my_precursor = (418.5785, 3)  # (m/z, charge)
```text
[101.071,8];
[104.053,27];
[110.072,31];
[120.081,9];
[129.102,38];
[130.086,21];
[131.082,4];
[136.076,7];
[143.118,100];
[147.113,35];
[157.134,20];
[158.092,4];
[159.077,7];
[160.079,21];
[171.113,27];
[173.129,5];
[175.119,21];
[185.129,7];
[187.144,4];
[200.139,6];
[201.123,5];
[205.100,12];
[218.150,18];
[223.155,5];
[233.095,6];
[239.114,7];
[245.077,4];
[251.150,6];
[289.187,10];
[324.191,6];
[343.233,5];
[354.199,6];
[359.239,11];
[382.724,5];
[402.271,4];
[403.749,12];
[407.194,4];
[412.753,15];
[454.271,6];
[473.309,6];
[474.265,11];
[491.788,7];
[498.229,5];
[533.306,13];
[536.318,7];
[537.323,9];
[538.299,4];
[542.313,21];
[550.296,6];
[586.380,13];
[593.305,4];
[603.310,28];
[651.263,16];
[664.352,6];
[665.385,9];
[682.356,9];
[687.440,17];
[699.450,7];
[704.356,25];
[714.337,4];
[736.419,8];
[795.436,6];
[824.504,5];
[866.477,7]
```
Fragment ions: imm H (110.072), y1-H2O (129.102), y1-NH3 (130.086), int. TG-CO (131.082), a2 (143.118), y1 (147.113), int. LA-CO (157.134), int. TG (159.077), b2 (171.113), int. LA (185.129), y2-H2O (200.139), y2-NH3 (201.123), y2 (218.150), int. TH (239.114), y3 (289.187), y4 (402.271), y8-H2O(2+) (403.749), y8(2+) (412.753), y9-H2O(2+) (454.271), y5 (473.309), b10-H2O(2+) (474.265), y10(2+) (491.788), y11-H2O(2+) (533.306), y11(2+) (542.313), y7 (687.440), y8 (824.504)
Putative IDs:
  AVTGTHTLALAAK (confident, 99%)
Modified residues: none | Elemental formula: C55H96N16O17 | Error: -0.2 ppm | Share of listed intensity explained: 57% | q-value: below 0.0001 | Protein: Translation initiation factor eIF2B subunit beta (EIF2B2, P49770) | Position in protein: 247-259 | Taxon: Homo sapiens | Stretches of unproven order: A1-V2, G4-T5, T7-L8

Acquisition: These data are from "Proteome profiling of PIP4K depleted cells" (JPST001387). The sample originates from Homo sapiens. Recorded for this sample: strain: U2OS; material: cells. Proteolysis: trypsin. Tandem mass spectra were obtained on Q Exactive.